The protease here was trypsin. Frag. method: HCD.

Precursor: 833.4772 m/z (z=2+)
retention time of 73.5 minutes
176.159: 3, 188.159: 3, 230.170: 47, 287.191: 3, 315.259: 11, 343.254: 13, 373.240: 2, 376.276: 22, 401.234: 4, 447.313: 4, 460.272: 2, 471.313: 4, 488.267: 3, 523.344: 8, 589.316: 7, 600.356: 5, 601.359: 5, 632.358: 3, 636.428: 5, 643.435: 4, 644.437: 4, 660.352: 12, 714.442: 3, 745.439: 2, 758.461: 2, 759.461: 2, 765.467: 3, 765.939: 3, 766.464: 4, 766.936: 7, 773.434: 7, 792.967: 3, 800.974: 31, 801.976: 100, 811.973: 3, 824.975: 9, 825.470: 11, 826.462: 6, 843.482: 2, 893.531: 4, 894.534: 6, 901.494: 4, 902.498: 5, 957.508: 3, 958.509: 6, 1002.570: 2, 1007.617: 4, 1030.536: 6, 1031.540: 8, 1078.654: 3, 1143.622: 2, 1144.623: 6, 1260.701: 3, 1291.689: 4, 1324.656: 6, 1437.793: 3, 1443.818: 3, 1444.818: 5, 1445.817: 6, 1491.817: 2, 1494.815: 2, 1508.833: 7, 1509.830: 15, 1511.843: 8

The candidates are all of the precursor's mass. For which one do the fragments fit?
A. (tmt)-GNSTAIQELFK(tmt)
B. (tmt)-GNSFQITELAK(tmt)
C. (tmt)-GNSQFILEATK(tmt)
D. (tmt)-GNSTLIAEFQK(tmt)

Answer: A ((tmt)-GNSTAIQELFK(tmt)). For the b and y ions, the match counts are 14 for A, 5 for B, 4 for C and 5 for D.

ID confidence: 0.90
Fragment matches: whole tag (230.17) | y1 (376.28) | b5 (660.35) | parent-NH3(2+) M+1 (825.47) | parent-NH3(2+) (824.98) | y2 (523.34) | b6 (773.43) | b4 (589.32) | b8 (1030.54) | y3 (636.43) | y5 (893.53) | b7 (901.49) | b2 (401.23) | y4 (765.47) | b3 (488.27) | a5 (632.36) | b1 (287.19) | b9 (1143.62) | a3 (460.27) | a2 (373.24) | a6 (745.44)